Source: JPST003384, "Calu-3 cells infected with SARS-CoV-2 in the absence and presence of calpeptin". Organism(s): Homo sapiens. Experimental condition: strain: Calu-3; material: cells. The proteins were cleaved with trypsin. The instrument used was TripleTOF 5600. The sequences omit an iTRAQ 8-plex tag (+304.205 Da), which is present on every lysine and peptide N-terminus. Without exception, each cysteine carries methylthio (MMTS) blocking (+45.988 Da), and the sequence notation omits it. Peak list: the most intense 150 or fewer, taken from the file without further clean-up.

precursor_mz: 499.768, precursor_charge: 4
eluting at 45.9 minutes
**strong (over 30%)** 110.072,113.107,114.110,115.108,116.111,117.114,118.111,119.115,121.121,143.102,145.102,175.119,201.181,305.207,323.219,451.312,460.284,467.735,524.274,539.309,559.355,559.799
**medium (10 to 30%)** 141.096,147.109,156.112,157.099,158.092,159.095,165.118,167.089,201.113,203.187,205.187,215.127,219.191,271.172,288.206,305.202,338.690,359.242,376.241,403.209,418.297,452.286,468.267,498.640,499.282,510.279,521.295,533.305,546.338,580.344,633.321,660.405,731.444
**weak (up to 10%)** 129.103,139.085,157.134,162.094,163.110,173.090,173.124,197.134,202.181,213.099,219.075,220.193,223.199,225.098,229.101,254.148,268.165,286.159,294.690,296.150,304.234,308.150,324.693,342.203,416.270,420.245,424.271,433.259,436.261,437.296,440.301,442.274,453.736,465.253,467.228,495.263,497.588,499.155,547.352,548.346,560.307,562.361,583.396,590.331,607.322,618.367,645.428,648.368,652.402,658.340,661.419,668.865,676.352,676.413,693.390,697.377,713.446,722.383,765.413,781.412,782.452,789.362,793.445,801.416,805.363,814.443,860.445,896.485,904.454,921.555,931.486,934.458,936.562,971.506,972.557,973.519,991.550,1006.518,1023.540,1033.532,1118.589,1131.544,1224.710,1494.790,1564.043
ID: FSHEEIAM(+15.99)ATVTALR, probability 99%
PTMs: oxidation on M8
Formula: C80[13C]7H142N23[15N]O27S
Backbone bonds with an ion: 14 of 14
Protein match: Fructose-bisphosphate aldolase A (ALDOA, P04075)
Species: Homo sapiens
Neutral mass: 1995.043 Da
Stretches of unproven order: none
Peak annotations: 175.119 y1 | 288.206 y2 | 359.242 y3 | 460.284 y4 | 559.355 y5 | 660.405 y6 | 731.444 y7 | 452.286 b1 | 539.309 b2 | 338.690 b3(2+) | 403.209 b4(2+) | 934.458 b5 | 467.735 b5(2+) | 524.274 b6(2+) | 1118.589 b7 | 559.799 b7(2+) | 633.321 b8(2+) | 158.092 y1-NH3 | 271.172 y2-NH3 | 442.274 y4-H2O | 521.295 b2-H2O | 648.368 a3 | 495.263 prec-H2O(4+) | 225.098 int SH | 110.072 immonium H | 113.107 reporter | 114.110 reporter | 115.108 reporter | 116.111 reporter | 117.114 reporter | 118.111 reporter | 119.115 reporter | 121.121 reporter